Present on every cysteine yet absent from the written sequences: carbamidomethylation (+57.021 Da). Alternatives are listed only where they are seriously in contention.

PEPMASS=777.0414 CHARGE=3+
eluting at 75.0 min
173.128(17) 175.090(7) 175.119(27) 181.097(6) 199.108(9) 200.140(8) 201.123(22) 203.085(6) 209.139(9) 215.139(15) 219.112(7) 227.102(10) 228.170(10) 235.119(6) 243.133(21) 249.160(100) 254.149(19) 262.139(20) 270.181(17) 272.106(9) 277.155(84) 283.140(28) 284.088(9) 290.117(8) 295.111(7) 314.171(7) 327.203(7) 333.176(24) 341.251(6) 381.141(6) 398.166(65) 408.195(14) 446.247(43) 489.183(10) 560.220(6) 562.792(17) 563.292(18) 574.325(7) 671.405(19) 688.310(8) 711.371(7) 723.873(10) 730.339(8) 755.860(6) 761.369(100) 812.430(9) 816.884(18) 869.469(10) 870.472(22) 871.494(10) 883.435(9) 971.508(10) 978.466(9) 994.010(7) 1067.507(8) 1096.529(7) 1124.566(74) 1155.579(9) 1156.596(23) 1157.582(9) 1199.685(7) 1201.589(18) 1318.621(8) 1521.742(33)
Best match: LYMASIEPGQDPSQTHQIADK
Estimated probability: 0.90
Mods: none | Theoretical neutral mass: 2328.1056 Da | Error: -1.4 ppm | Explained intensity: 64% | Bonds covered: 9 of 20 | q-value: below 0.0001 | Source protein: histidine kinase (SPO1505, Q5LTA9) | Taxon: Ruegeria pomeroyi | Observed mass: 2328.102 Da | Stretches of unproven order: L1-Y2, A4-E7, P8-D11, P12-Q14, Q17-I18, D20-K21
Peaks accounted for:
y2 262.139
y3 333.176
y5 574.325
y6 711.371
y7 812.430
y10 1124.566
y10^2+ 562.792
y14 1521.742
y14^2+ 761.369
b2 277.155
b3 408.195
y15-H2O^2+ 816.884
a2 249.160
internal SI-CO 173.128
internal MA-CO 175.090
internal EP-CO 199.108
internal SI 201.123
internal MA 203.085
internal IE-CO 215.139
internal EP 227.102
internal IE 243.133
internal MAS-H2O 272.106
internal PGQ 283.140
internal MAS 290.117
internal YM 295.111
internal PGQD 398.166
y10^2+ isotope 563.292

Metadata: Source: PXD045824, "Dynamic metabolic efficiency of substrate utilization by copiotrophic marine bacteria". Species listed for the study: Alteromonas macleodii and Ruegeria pomeroyi DSS-3. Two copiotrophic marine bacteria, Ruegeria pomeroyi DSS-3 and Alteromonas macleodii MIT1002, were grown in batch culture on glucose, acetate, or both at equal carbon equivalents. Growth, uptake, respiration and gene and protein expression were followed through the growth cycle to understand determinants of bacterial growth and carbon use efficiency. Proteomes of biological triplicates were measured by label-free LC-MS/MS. Recorded for this sample: strain: DSS-3; material: cells; medium: acetate. Digestion enzyme: trypsin. Recorded on Orbitrap Fusion.